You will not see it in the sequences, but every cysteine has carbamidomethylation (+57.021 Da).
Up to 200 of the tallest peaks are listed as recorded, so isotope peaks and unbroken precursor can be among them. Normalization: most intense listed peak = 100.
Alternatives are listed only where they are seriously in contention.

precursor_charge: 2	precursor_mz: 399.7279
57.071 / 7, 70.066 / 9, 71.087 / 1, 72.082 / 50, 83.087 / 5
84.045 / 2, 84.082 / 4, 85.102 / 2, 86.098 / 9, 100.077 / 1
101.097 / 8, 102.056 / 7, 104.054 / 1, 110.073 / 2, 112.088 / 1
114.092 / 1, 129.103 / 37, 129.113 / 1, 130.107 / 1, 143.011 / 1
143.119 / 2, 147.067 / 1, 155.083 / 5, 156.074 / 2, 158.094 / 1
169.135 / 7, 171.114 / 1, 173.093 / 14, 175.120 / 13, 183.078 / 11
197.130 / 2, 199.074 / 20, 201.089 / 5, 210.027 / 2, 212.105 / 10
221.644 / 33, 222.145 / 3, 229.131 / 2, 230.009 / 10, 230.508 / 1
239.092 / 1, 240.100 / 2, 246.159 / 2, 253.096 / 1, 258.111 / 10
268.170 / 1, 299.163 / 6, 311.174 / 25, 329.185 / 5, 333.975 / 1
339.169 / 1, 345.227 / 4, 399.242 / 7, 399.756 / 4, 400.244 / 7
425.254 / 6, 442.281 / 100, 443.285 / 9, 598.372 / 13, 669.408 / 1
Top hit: EAGVPVAR - 99%
Modifications: none; Molecular formula: C34H59N11O11; Monoisotopic mass: 797.4396 Da; Explained intensity: 62%; Bond coverage: 7 of 7; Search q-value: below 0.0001; Residues the ladder does not order: none
Annotation:
immonium P: 70.066
immonium V: 72.082
immonium E-H2O: 84.045
a1: 102.056
immonium R-NH3: 112.088
immonium R: 129.113
internal VA-CO: 143.119
y1-NH3: 158.094
internal VP-CO: 169.135
internal VA: 171.114
a2: 173.093
y1: 175.120
b2-H2O: 183.078
internal VP: 197.130
b2: 201.089
y4^2: 221.644
y4^2 M+1: 222.145
y2-NH3: 229.131
b3-H2O: 240.100
y2: 246.159
b3: 258.111
internal PVA: 268.170
b4-H2O: 339.169
y3: 345.227
y4-NH3: 425.254
y4: 442.281
y4 M+1: 443.285
y6: 598.372
y7: 669.408

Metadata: The protein sample was treated with trypsin for digestion. Analysis was carried out on Q Exactive.